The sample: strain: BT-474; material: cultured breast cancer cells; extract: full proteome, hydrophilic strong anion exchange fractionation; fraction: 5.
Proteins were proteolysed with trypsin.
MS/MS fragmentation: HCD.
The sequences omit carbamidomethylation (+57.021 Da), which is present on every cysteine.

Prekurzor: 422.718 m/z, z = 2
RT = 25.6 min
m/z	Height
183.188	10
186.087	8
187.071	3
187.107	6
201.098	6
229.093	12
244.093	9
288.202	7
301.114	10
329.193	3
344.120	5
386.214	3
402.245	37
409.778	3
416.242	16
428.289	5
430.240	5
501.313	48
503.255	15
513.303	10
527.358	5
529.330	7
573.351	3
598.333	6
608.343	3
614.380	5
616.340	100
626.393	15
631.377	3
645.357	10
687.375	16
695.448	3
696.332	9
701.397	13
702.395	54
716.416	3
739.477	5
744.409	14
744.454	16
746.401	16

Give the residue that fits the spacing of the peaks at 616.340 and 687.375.
They sit 71.035 apart, and that matches alanine (A) (residue mass 71.037).

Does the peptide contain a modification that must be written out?
Yes, it is modified: carbamylation on the N-terminus.

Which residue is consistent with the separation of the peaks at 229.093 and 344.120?
The peaks are 115.027 apart, matching aspartate (D) with residue mass 115.027.

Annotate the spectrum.
288.202 y2, 402.245 y3, 501.313 y4, 616.340 y5, 687.375 y6, 744.409 y7, 229.093 b3, 344.120 b4, 598.333 y5-18, 201.098 a3, 187.071 int(AD), 244.093 int(GAD)

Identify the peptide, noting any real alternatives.
* [Carbamyl]-GGADVNIR	0.99

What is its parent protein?
U1 small nuclear ribonucleoprotein 70 kDa (SNRNP70, P08621), residues 202 to 209.

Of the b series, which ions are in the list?
b3 and b4.

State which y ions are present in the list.
y2, y3, y4, y5, y6 and y7.